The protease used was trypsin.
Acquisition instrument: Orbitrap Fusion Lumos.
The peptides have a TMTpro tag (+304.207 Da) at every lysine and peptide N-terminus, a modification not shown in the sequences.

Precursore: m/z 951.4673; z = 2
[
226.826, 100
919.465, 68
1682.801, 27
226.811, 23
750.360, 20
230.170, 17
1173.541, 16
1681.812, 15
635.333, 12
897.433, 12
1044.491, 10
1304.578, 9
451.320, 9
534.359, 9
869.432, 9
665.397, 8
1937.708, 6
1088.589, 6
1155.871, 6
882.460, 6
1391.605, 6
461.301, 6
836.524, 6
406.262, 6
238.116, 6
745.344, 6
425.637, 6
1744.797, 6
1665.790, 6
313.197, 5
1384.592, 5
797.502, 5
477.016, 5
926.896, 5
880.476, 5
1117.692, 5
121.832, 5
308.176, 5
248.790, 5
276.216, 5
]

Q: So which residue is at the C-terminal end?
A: K = lysine.

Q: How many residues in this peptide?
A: Residues: 10.

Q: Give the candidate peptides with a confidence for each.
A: TNDDFFEMM[Oxidation]K
Est. probability: 90%
Alternative assignments: TNDDFFEM[Oxidation]MK (confidence 5%)

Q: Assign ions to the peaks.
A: b1 (406.262); y1 (451.320); y2-CH4SO (534.359); b3 (635.333); y3-CH4SO (665.397); b4 (750.360); a5 (869.432); b5 (897.433); precursor-CH4SO²⁺ (919.465); b6 (1044.491); b7 (1173.541); b8 (1304.578)

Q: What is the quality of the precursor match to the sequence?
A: Since the calculated m/z is 951.4671, the error works out to +0.2 ppm.

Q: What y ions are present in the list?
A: y1.

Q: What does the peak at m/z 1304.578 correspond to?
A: mz=1304.578; ion=b8; description=the first 8 residues (TNDDFFEM), charge 1+

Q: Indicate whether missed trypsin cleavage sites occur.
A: No, none.